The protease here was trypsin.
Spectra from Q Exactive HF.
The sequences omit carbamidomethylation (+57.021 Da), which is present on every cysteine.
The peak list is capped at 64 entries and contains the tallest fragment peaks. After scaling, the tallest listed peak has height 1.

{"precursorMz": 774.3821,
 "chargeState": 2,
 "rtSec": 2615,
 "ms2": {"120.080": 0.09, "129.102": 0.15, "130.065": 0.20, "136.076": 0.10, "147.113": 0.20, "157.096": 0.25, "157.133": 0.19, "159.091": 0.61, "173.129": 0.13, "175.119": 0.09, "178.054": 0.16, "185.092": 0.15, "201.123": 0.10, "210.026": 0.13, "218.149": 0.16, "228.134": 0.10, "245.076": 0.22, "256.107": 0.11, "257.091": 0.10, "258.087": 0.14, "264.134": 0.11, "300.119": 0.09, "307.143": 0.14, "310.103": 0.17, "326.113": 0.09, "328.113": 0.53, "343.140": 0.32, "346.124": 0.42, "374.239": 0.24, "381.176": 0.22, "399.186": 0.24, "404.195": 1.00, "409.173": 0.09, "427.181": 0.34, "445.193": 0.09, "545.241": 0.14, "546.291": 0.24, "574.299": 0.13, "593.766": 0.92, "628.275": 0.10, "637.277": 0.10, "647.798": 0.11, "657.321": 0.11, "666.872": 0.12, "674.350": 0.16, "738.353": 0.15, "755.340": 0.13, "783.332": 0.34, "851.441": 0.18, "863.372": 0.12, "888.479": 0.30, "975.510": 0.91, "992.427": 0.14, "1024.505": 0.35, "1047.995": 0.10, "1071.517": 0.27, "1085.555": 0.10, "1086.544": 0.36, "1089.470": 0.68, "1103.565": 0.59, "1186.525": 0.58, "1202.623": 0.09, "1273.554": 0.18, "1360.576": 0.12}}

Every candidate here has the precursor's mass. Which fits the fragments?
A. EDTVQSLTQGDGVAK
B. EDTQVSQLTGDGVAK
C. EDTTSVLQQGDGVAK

Option: A; peptide: EDTVQSLTQGDGVAK.

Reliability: 99%
Marked peaks: 129.102 y1-H2O | 147.113 y1 | 201.123 y2-NH3 | 218.149 y2 | 228.134 GVA internal | 245.076 b2 | 328.113 b3-H2O | 346.124 b3 | 374.239 y4 | 427.181 b4-H2O | 445.193 b4 | 546.291 y6 | 657.321 y7-NH3 | 674.350 y7 | 888.479 y9 | 975.510 y10 | 1085.555 y11-H2O | 1086.544 y11-NH3 | 1103.565 y11 | 1202.623 y12